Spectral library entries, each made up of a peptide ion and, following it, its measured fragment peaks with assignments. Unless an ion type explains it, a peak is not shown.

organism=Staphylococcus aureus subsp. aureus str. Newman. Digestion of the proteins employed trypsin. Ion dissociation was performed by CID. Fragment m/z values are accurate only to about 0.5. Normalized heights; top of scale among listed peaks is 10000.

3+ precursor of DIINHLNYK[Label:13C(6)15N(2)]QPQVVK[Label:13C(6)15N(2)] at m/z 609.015
201.1,936 <a2>
533.2,3330 <y13+++>
570.9,1776 <y14+++>
578.5,1970 <y5>
579.6,536 <y5 isotope>
685.7,1708 <y11++>
706.5,1058 <y6 or b6>
742.7,4819 <y12++>
786.5,531 <b13++>
799.2,10000 <y13++>
983.6,763 <b8>
984.6,369 <b8 isotope>
Confidence in the match: very strong, 99%

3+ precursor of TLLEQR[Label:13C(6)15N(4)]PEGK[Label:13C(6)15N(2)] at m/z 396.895
137.1,320 <y1-H2O>
155.1,291 <y1>
187.1,1060 <a2>
215.1,492 <b2>
431.2,698 <y7++>
487.7,10000 <y8++>
544.4,356 <y9++>
Confidence in the match: very strong, 99%

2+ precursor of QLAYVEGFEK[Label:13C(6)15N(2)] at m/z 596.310
459.3,509 <b4-NH3>
475.8,222 <y8++>
488.4,479 <y4>
558.4,460 <b5-NH3>
587.4,10000 <precursor-H2O++>
617.4,1168 <y5>
716.5,1835 <y6>
879.6,586 <y7>
950.6,763 <y8>
Confidence in the match: very strong, 99%

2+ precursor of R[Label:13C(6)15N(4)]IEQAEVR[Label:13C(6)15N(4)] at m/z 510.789
167.2,499 <y1-H2O>
185.1,1023 <y1>
284.2,6519 <y2>
409.3,800 <b3>
466.3,405 <y4-H2O>
484.3,399 <y4>
501.8,9782 <precursor-H2O++>
519.4,398 <b4-H2O>
608.5,951 <b5>
612.4,641 <y5>
709.5,960 <a6>
719.5,816 <b6-H2O>
737.5,10000 <b6>
738.4,1858 <b6 isotope>
741.6,432 <y6>
854.6,1017 <y7>
Confidence in the match: very strong, 99%